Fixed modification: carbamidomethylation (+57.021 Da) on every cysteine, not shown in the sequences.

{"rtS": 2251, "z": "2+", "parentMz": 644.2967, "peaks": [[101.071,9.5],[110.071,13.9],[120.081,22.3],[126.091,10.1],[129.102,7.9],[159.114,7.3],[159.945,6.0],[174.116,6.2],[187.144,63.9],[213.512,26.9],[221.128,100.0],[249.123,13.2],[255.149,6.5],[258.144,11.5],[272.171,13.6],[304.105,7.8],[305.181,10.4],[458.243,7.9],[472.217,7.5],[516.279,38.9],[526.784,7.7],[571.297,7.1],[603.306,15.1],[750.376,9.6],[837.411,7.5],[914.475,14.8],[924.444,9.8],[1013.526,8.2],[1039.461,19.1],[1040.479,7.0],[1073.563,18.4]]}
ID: TFDSSFSPNTGK (prob. 0.99)
Theoretical neutral mass: 1286.5779 Da
Share of listed intensity explained: 49%
Protein: Non-selective voltage-gated ion channel VDAC1 (VDAC1, P21796)
Protein's organism: Homo sapiens
Observed mass: 1286.579 Da
Cleavage: one end was not made by the enzyme
Labelled peaks:
m/z 120.081: immonium F
m/z 129.102: y1-H2O
m/z 221.128: a2
m/z 249.123: b2
m/z 305.181: y3
m/z 516.279: y5
m/z 603.306: y6
m/z 750.376: y7
m/z 837.411: y8
m/z 924.444: y9
m/z 1039.461: y10

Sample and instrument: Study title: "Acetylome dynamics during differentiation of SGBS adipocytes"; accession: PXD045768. Sampled organism(s): Homo sapiens. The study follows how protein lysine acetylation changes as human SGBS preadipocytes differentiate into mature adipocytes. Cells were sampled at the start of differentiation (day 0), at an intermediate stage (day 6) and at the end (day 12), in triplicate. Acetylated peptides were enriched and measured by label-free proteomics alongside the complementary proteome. The sample: strain: SGBS; material: differentiating adipocytes (cells); treatment: adipogenic differentiation; extract: acetyl-lysine immunoaffinity enriched peptides. Enzyme used for proteolysis: trypsin. MS instrument: Q Exactive HF.